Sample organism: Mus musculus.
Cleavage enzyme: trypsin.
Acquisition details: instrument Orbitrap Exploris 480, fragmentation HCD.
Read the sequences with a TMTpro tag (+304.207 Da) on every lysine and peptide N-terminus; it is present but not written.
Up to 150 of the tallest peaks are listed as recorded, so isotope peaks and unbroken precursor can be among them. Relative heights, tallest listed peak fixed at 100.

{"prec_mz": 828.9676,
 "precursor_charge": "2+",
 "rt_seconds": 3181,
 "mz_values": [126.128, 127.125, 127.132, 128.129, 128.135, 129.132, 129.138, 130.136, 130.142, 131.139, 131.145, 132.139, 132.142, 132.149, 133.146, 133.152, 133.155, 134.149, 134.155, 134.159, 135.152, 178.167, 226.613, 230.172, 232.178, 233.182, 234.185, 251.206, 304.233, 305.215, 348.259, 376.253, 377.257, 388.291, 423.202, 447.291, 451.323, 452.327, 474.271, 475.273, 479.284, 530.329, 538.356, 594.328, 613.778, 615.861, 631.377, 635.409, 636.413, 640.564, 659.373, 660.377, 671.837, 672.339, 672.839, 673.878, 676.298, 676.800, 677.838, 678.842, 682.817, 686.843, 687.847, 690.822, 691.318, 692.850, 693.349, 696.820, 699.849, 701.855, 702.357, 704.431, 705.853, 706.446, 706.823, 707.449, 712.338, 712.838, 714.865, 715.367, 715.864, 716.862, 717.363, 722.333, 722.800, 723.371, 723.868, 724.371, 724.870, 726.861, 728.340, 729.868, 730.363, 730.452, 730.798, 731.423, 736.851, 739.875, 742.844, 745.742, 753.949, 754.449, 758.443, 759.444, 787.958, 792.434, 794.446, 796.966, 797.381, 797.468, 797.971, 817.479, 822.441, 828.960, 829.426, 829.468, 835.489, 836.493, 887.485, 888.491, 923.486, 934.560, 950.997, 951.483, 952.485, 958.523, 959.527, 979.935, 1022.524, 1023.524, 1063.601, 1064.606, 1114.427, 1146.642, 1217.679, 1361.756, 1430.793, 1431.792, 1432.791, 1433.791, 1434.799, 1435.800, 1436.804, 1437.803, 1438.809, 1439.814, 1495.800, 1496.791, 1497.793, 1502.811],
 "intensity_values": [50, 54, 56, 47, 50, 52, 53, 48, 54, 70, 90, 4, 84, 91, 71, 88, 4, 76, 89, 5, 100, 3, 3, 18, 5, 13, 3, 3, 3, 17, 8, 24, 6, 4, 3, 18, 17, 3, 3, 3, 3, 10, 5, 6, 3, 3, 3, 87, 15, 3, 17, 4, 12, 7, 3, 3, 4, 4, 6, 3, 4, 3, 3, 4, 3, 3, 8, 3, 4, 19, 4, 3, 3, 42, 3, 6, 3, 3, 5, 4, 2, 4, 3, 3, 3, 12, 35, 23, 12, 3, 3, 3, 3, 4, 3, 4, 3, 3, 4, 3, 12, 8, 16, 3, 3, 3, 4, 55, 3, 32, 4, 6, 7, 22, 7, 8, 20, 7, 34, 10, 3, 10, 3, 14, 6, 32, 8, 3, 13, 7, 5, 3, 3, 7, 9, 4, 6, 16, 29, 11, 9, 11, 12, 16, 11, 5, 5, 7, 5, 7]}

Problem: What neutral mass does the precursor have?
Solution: Result 1655.921 Da; calc: (m/z − 1.00728) × 2.

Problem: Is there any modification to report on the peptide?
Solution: Yes, the peptide bears oxidation on M3.

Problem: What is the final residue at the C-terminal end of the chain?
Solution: The residue is lysine (K).

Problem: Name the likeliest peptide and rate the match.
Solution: AAM(ox)EVEAPSK
ID confidence: very high, 99%

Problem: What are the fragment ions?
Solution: 451.323 = y1 | 538.356 = y2 | 635.409 = y3 | 706.446 = y4 | 835.489 = y5 | 934.560 = y6 | 1063.601 = y7 | 376.253 = b1 | 447.291 = b2 | 594.328 = b3 | 723.371 = b4 | 822.441 = b5 | 951.483 = b6 | 1022.524 = b7 | 817.479 = y5-H2O | 1146.642 = y8-CH4SO | 1217.679 = y9-CH4SO | 530.329 = b3-CH4SO | 659.373 = b4-CH4SO | 758.443 = b5-CH4SO | 887.485 = b6-CH4SO | 958.523 = b7-CH4SO | 348.259 = a1 | 794.446 = a5 | 923.486 = a6 | 796.966 = precursor-CH4SO^2 | 828.960 = precursor^2 | 305.215 = tag ion | 126.128 = reporter ion | 127.125 = reporter ion | 127.132 = reporter ion | 128.129 = reporter ion | 128.135 = reporter ion | 129.132 = reporter ion | 129.138 = reporter ion | 130.136 = reporter ion | 130.142 = reporter ion | 131.139 = reporter ion | 131.145 = reporter ion | 132.139 = reporter ion | 132.142 = reporter ion | 132.149 = reporter ion | 133.146 = reporter ion | 133.152 = reporter ion | 133.155 = reporter ion | 134.149 = reporter ion | 134.155 = reporter ion | 134.159 = reporter ion | 135.152 = reporter ion | 377.257 = b1 13C | 452.327 = y1 13C | 636.413 = y3 13C | 660.377 = b4-CH4SO 13C | 707.449 = y4 13C | 759.444 = b5-CH4SO 13C | 797.468 = precursor-CH4SO^2 13C | 797.971 = precursor-CH4SO^2 13C2 | 829.468 = precursor^2 13C | 836.493 = y5 13C | 888.491 = b6-CH4SO 13C | 952.485 = b6 13C | 959.527 = b7-CH4SO 13C | 1023.524 = b7 13C | 1064.606 = y7 13C

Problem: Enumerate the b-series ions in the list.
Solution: b1, b2, b3, b4, b5, b6 and b7.

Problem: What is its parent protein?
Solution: Uncharacterized protein C11orf98 homolog (Q9D937), residues 84 to 93; number of other genes with the same peptide: 1.

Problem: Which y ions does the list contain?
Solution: y1, y2, y3, y4, y5, y6 and y7.